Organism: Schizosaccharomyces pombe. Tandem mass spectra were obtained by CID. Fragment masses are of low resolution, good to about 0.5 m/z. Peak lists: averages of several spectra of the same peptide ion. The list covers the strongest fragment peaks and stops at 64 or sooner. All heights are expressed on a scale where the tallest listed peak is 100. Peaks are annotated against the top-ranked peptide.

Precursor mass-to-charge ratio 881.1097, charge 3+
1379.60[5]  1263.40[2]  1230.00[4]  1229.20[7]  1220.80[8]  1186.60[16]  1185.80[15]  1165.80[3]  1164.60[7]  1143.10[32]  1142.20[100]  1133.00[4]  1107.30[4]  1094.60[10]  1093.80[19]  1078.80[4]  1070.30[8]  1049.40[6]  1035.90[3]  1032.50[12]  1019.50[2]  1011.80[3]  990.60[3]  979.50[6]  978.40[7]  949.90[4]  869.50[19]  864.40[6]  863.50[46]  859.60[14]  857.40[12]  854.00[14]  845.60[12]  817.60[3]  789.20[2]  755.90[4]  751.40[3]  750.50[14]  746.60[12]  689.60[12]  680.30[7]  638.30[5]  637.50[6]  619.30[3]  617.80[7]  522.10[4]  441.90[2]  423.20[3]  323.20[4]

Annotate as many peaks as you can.
423.20 is y3, 619.30 is y5-H2O, 637.50 is y5, 680.30 is b13-H2O(2+), 689.60 is b13(2+), 750.50 is y6, 751.40 is y6 isotope, 845.60 is y7-H2O, 863.50 is y7, 864.40 is y7 isotope, 978.40 is y8, 1032.50 is y9-NH3, 1049.40 is y9, 1093.80 is y19(2+), 1142.20 is y20(2+), 1185.80 is y21(2+), 1229.20 is y22(2+), 1379.60 is y12

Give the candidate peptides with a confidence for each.
* SPSSPPPIHTNFDTNADIITLFEK [99%]

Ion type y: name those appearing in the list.
y3, y5, y6, y7, y8, y9, y12, y19, y20, y21 and y22.